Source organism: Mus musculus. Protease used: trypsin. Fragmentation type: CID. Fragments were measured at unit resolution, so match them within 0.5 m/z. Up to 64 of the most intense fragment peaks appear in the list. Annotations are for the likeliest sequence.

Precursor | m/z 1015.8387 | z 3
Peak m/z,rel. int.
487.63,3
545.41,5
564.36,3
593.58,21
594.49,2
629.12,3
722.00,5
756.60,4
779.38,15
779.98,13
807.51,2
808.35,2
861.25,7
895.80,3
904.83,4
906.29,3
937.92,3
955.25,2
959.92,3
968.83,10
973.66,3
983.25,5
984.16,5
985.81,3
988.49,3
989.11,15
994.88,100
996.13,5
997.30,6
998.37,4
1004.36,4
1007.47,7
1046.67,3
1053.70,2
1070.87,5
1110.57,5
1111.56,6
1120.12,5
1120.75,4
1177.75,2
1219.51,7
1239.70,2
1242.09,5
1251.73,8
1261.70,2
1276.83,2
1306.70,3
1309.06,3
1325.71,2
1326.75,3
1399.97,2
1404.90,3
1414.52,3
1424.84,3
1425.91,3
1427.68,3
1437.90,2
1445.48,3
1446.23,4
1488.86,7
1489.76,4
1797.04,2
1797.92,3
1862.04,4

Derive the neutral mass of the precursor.
That works out to 3044.494 Da: (m/z − 1.00728) × 3.

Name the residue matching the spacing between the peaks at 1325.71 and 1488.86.
The residue mass of tyrosine (Y) is 163.06, which matches the gap of 163.15.

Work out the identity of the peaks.
y4: 564.36
y6 +NE: 807.51
y9 +GFV: 1110.57
y11 +SQ: 1325.71
y12 +Y: 1488.86
b3 +[TMT6plex]-TVD: 545.41
b5 +K[TMT6plex]A: 973.66
b5++: 487.63
b7++ +PD: 593.58
b8++ +A: 629.12
b9++ +W: 722.00
b10++ +D: 779.38
b11++ +Y: 861.25
b12++ +S: 904.83
b13++ +Q: 968.83
b14++ +G: 997.30
b16++ +FV: 1120.12
b9-H2O: 1424.84
b9-NH3: 1425.91
y12 iso1: 1489.76

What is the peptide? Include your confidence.
[TMT6plex]-TVDK[TMT6plex]APDAWDYSQGFVNEEM[Oxidation]IR (prob. 0.99)

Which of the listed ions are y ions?
y4, y6, y9, y11 and y12.

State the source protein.
NADH-cytochrome b5 reductase 3 (Cyb5r3, Q9DCN2), residues 238 to 259.

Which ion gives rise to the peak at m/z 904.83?
That's b12++ at m/z 904.83, in other words the first 12 residues (TVDKAPDAWDYS), charge 2+.

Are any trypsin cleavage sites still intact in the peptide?
Uncut after K4; total 1.